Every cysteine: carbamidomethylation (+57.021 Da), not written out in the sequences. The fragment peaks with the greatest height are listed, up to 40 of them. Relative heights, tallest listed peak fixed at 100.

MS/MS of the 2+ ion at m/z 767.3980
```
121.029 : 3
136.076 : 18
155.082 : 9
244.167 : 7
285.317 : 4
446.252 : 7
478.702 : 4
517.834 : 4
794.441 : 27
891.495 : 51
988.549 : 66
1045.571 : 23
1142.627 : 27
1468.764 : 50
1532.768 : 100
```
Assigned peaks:
244.167 → y2 +PK
794.441 → y7
891.495 → y8 +P
446.252 → y8++
988.549 → y9 +P
1045.571 → y10 +G
1142.627 → y11 +P
155.082 → int. PG
136.076 → immonium Y
Rank 1: LDYPGPPPPNELPK
Estimated probability: 0.90
PTMs: none; Theoretical neutral mass: 1532.7875 Da; Error: -3.9 ppm; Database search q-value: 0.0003

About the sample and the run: The study's record names Spodoptera frugiperda and Trichoplusia ni. Experimental condition: strain: High Five; material: cells; extract: tryptic peptides, high pH reversed-phase prefractionated; method: MaxQuant Andromeda peak list, HCD FTMS. enzyme=trypsin. These are deconvoluted peaks, so an ion of higher charge, the precursor included, can appear at its 1+ m/z.